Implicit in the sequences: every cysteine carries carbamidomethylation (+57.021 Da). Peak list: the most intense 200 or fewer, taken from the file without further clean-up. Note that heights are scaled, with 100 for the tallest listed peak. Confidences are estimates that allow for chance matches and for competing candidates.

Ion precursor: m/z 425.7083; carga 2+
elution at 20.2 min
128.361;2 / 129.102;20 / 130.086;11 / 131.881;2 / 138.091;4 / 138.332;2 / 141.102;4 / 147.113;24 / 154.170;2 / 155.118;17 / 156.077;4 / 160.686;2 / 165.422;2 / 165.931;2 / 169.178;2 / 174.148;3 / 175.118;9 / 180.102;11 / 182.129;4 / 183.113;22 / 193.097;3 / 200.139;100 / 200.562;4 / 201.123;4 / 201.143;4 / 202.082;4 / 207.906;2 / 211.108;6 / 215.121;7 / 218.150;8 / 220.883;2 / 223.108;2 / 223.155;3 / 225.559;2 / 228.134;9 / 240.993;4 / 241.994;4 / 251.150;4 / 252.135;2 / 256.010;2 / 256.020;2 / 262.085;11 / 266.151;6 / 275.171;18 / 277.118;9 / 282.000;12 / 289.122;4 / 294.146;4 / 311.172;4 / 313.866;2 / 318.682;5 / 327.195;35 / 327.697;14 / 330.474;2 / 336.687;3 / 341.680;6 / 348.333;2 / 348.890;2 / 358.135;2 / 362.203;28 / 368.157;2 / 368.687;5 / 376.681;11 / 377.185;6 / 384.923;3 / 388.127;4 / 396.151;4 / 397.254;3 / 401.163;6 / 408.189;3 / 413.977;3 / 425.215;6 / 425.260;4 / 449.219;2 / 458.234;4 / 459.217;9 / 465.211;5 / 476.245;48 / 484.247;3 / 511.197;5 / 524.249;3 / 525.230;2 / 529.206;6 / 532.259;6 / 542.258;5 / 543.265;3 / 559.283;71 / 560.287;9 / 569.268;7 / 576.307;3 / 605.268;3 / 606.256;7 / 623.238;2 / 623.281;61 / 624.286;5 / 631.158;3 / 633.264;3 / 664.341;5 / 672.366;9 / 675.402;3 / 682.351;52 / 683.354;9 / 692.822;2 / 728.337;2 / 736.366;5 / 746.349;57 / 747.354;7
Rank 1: NLM(+15.99)NSGAK
Confidence: 99%
Mods: oxidation on M3; Elemental formula: C33H59N11O13S; Precursor error: +0.7 ppm; Matched intensity: 50%; Protein: Unconventional myosin-Va (MYO5A, Q9Y4I1); Location: 1734-1741; Observed mass: 849.402 Da; Stretches of unproven order: none
Fragment ions:
- y1-H2O, 129.10
- y1-NH3, 130.09
- y1, 147.11
- a2, 200.14
- y2-NH3, 201.12
- a2 isotope, 201.14
- b2-NH3, 211.11
- y2, 218.15
- b2, 228.13
- y3, 275.17
- b3-CH4SO, 311.17
- y7-CH4SO^2, 336.69
- y4, 362.20
- y7^2, 368.69
- b4-CH4SO, 425.22
- y5-H2O, 458.23
- y5-NH3, 459.22
- y5, 476.25
- y6-CH4SO, 559.28
- y6-CH4SO isotope, 560.29
- b6-CH4SO, 569.27
- y6-H2O, 605.27
- y6-NH3, 606.26
- y6, 623.28
- y6 isotope, 624.29
- b6, 633.26
- y7-CH4SO, 672.37
- y7, 736.37

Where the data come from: Sampled organism(s): Homo sapiens. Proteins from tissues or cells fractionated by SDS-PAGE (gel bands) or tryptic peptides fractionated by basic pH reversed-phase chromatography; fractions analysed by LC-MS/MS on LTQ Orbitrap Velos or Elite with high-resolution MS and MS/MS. Proteins were proteolysed with trypsin. These are HCD spectra.